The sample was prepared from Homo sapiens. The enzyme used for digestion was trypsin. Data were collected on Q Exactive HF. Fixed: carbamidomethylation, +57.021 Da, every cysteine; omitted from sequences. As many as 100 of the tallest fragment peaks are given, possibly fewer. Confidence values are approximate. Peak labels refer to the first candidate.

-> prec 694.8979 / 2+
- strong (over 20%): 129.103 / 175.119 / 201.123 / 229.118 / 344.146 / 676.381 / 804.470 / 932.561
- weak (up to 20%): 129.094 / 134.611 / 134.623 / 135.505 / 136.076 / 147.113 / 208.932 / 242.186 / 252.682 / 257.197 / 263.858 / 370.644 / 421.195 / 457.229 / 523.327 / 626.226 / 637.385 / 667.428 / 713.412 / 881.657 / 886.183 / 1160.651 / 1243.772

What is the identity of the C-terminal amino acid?
Arginine, R.

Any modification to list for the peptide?
Negative.

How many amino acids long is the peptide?
Residue count: 11.

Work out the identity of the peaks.
175.119: y1 +R
676.381: y5
804.470: y6 +K
932.561: y7 +K
523.327: y8++ +L
637.385: y10++ +LD
229.118: b2 +DL
344.146: b3 +D
457.229: b4 +L
713.412: b6 +KK
201.123: a2
242.186: internal-LK
257.197: internal-KK
136.076: immonium Y

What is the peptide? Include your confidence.
DLDLKKPIYQR, very high, 99%